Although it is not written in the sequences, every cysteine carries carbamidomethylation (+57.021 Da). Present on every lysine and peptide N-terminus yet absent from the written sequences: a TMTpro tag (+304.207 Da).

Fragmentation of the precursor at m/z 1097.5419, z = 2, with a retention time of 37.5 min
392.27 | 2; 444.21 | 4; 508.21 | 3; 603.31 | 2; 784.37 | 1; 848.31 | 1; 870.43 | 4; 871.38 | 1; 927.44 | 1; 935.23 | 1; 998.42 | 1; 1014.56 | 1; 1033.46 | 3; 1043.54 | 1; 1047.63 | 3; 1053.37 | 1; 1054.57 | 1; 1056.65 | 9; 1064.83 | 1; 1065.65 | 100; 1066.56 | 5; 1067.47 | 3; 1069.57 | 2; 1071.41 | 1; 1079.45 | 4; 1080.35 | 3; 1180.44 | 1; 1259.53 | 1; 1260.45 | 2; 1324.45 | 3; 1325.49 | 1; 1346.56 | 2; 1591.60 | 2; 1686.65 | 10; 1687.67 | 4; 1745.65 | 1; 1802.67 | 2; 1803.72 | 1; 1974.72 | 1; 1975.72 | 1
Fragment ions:
508.21 → y4
848.31 → y8
870.43 → b7
871.38 → b7 M+1
927.44 → b8
1071.41 → b10
1259.53 → b12
1324.45 → y14
1325.49 → y14 M+1
1346.56 → b13
1686.65 → b17
1687.67 → b17 M+1
1802.67 → y20
1803.72 → y20 M+1
Possible identities: {"SGPGPGLGSGSTSGPADSVM[Oxidation]R": "near certain, 99%"}
Modified residues: oxidation on M20 | Theoretical neutral mass: 2193.0657 Da | Bonds covered: 7 of 20 | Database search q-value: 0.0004 | Neutral mass: 2193.069 Da | Order taken from the database: G2-L7, S9-G10, S11-T12, G14-D17, S18-R21

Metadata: The sample was sourced from Homo sapiens. Sample conditions: material: retina (macular punch inferior to fovea); mixed in multiplex: post-mortem interval 12 h and 18 h, 7 donors; fraction: high pH fraction 20% acetonitrile. The peptides result from digestion with trypsin. The instrument was Orbitrap Eclipse, and the fragmentation method was CID. The fragment scans are low resolution (about ±0.5 m/z).